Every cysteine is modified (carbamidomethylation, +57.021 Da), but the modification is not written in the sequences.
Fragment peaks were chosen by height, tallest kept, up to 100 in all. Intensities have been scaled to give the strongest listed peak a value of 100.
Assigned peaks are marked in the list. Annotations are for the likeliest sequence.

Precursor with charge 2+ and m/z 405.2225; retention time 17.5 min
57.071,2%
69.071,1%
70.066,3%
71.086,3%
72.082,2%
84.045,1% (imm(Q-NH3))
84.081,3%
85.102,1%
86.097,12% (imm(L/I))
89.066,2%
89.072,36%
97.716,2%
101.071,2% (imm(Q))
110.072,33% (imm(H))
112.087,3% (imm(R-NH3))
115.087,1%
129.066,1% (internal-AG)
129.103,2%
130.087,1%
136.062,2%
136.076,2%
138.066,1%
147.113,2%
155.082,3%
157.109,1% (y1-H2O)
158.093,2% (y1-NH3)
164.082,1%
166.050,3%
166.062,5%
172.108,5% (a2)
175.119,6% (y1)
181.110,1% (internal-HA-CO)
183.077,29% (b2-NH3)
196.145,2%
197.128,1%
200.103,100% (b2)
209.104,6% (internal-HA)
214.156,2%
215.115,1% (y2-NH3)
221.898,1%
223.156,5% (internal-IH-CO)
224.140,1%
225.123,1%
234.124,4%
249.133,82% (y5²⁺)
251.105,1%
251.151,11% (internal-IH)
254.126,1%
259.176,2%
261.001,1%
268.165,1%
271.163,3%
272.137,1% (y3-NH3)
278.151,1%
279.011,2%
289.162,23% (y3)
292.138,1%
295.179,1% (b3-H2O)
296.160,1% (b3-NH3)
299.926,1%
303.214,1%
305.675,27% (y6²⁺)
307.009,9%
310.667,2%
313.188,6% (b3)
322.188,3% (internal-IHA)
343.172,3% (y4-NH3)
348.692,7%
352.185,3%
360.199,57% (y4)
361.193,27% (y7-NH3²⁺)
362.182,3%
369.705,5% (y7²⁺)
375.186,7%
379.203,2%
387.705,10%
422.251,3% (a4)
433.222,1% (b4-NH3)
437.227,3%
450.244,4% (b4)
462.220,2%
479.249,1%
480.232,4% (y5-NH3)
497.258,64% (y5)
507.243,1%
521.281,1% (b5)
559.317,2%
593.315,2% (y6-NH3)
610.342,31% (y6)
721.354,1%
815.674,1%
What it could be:
* AQIHAGGR - confident, 99%
Modified residues: none
Formula: C33H56N14O10
Monoisotopic mass: 808.4304 Da
Precursor error: +0.1 ppm
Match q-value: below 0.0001
From protein: Succinate--CoA ligase [ADP-forming] subunit beta (sucC, P66871)
Residues: 47-54
Organism: Staphylococcus aureus
Precursor neutral mass: 808.430 Da

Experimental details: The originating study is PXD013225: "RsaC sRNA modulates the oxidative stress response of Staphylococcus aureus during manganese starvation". In terms of species, the sample is from Staphylococcus aureus. Cytoplasmic protein extracts from cells grown 6 h, trypsin digestion, label-free spectral count nanoLC-MS/MS (TripleTOF 5600 or Q Exactive), in triplicate. Sample details: material: cytoplasmic proteins; method: label-free nanoLC-MS/MS. The protein sample was treated with trypsin for digestion.